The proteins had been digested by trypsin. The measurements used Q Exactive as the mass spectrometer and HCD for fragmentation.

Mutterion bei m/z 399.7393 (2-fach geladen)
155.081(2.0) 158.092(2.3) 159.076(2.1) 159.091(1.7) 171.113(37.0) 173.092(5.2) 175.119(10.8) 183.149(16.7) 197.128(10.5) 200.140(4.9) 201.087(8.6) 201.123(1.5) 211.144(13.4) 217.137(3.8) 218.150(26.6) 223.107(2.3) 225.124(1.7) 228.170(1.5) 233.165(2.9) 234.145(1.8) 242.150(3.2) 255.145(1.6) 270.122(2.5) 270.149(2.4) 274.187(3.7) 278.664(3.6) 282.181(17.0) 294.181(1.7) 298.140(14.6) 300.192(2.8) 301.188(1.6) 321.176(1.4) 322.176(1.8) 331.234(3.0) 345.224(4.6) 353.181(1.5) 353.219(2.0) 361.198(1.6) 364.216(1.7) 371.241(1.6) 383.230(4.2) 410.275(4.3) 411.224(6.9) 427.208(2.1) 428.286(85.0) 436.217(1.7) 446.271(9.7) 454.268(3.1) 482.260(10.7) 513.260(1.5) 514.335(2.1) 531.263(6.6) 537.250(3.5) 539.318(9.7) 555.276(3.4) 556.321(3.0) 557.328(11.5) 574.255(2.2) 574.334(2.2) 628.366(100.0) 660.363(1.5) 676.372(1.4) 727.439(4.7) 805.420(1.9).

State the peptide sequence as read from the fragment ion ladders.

The uncharged mass of the precursor at m/z 399.7393 (2+) is 797.464 Da.

From the C-terminus, the y series, with water plus one proton (19.018) as its origin:
y2 218.150: +199.132 = a gap (could be A + K, in either order)
y3 331.234: +113.084 = L/I
y4 428.286: +97.052 = P
y5 557.328: +129.042 = E
y6 628.366: +71.038 = A
y7 727.439: +99.073 = V
The last y ion falls 71.03 short of MH+, which corresponds to A

b series | from N-terminus | start H+ (1.007):
b2 171.113: +170.106 = a gap (could be A + V, or G + L/I, in either order)
b3 242.150: +71.037 = A

What the steps support is AVAEPL<gap 199.132>; they leave the rest open. I and L are not distinguished.

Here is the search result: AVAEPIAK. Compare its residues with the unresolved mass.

The gap of 199.132 is AK, calculated 199.132.
Whole peptide: calculated 797.465 Da, measured 797.464.

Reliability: 99%
Peak annotations: {"y2": 218.150, "y3": 331.234, "y4": 428.286, "y5": 557.328, "y6": 628.366, "y7": 727.439, "y7++": 364.216, "b2": 171.113, "b3": 242.150, "y2-H2O": 200.140, "y2-NH3": 201.123, "y4-H2O": 410.275, "y5-H2O": 539.318, "b4-H2O": 353.181, "internal-AE-CO": 173.092, "internal-PI-CO": 183.149, "internal-AE": 201.087, "internal-PI": 211.144, "internal-PIA": 282.181, "internal-AEP": 298.140, "internal-AEPI": 411.224}